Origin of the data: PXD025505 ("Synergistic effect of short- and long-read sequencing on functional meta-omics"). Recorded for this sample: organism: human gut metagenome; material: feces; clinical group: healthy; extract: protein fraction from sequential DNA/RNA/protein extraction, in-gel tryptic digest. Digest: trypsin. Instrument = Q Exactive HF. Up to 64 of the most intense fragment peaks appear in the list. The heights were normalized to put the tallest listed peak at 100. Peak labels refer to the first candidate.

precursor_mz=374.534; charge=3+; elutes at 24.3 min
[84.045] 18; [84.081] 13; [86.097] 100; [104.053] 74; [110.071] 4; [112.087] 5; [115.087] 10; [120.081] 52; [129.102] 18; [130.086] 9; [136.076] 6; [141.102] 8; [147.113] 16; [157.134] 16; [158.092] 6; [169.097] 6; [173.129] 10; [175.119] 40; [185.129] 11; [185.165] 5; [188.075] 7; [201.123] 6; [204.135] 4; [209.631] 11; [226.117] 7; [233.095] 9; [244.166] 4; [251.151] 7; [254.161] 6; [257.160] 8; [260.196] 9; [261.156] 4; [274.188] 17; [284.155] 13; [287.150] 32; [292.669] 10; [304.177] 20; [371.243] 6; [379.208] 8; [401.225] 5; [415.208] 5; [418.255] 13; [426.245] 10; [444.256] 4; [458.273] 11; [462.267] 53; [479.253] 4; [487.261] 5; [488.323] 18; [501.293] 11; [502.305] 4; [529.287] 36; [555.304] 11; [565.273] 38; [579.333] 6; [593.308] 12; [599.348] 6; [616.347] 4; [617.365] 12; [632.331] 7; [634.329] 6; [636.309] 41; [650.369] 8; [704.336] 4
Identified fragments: immonium Q-NH3 at 84.045; immonium M at 104.053; immonium R-NH3 at 112.087; immonium F at 120.081; y1-NH3 at 158.092; y1 at 175.119; y2-NH3 at 257.160; y2 at 274.188; b2-NH3 at 287.150; b2 at 304.177; b3 at 401.225; y4-H2O at 444.256; y4 at 462.267; y8-NH3++ at 479.253; a4 at 501.293; b4 at 529.287; y5 at 593.308; y6-NH3 at 704.336
ID: FRPQMSTVR (confident)
Monoisotopic mass: 1120.5811 Da
Share of listed intensity explained: 42%
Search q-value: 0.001
Measured neutral mass: 1120.580 Da